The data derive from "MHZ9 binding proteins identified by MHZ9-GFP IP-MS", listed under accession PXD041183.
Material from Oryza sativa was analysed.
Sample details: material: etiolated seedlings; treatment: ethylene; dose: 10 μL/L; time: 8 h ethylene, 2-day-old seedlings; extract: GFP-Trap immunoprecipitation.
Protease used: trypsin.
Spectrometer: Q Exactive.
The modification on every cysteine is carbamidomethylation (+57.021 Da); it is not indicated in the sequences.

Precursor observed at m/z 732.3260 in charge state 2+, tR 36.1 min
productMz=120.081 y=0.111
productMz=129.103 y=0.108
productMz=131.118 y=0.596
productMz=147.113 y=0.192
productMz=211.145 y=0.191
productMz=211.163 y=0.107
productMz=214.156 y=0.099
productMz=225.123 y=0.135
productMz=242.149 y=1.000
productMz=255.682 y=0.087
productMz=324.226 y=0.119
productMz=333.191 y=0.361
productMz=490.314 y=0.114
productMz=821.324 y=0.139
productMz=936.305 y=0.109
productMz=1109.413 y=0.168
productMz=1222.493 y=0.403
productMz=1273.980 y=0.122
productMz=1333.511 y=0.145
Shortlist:
1. LQICQEEDDWK - near certain
Formula: C62H94N16O23S
Theoretical neutral mass: 1462.6398 Da
Matched intensity: 64%
Bonds covered: 5 of 10
Measured neutral mass: 1462.637 Da
Identified fragments:
129.103 → y1-H2O
147.113 → y1
214.156 → a2
225.123 → b2-NH3
242.149 → b2
333.191 → y2
821.324 → y6
1109.413 → y8
1222.493 → y9
1333.511 → y10-NH3